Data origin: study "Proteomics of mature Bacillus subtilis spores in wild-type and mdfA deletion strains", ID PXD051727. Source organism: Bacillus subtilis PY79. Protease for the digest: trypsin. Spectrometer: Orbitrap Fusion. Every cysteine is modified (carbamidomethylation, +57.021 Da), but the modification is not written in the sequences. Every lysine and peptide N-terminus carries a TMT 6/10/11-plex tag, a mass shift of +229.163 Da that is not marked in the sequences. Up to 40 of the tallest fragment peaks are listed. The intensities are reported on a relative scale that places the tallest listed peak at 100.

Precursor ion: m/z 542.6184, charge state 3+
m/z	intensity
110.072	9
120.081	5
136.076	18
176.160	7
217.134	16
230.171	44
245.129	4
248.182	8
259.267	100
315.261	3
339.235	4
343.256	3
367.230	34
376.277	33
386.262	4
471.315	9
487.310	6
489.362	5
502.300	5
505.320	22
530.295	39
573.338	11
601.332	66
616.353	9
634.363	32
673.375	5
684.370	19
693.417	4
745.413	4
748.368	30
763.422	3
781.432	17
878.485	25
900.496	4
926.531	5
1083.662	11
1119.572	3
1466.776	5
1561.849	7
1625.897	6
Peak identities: 376.277 y1 +K | 505.320 y2 +E | 634.363 y3 +E | 781.432 y4 +F | 878.485 y5 +P | 367.230 b1 +H | 530.295 b2 +Y | 601.332 b3 +A | 748.368 b4 +M[+15.9949] | 487.310 y2-H2O | 616.353 y3-H2O | 763.422 y4-H2O | 684.370 b4-CH4SO | 339.235 a1 | 502.300 a2 | 573.338 a3 | 217.134 int PF-CO | 245.129 int PF | 110.072 H immonium | 120.081 F immonium | 136.076 Y immonium | 230.171 whole tag
Best hit: HYAM[+15.9949]PFEEK (prob. 99%)
Precursor mass error: +0.5 ppm; Intensity explained: 70%; Bonds covered: 8 of 8; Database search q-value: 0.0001; Protein: Uncharacterized membrane protein YjcL (yjcL, O31634); Residues: 185-193; Stretches of unproven order: none